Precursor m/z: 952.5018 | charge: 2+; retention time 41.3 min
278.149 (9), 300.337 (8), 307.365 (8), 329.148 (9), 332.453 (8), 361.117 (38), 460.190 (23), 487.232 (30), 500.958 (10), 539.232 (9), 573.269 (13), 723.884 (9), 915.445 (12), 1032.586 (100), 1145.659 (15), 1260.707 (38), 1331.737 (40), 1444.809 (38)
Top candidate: MNDVLADLPTFSAGLLAR, probability 0.90
Theoretical neutral mass: 1902.9873 Da | Mass error: +0.9 ppm | Share of listed intensity explained: 75% | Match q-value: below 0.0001 | Source protein: TIGR02265 family protein (MXAN_4577, Q1D3M8) | Protein positions: 137-154 | Organism: Myxococcus xanthus | Observed mass: 1902.989 Da | Order not shown by the fragments: M1-D3, P9-R18
Peak assignments: 329.148 is internal NDV; 361.117 is b3; 460.190 is b4; 573.269 is b5; 1032.586 is y10; 1145.659 is y11; 1260.707 is y12; 1331.737 is y13; 1444.809 is y14

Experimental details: The sample derives from Myxococcus xanthus DK 1622. Recorded for this sample: strain: DK1622 background; material: cells. The digest was prepared with trypsin. Acquired on Orbitrap Exploris 480 with HCD.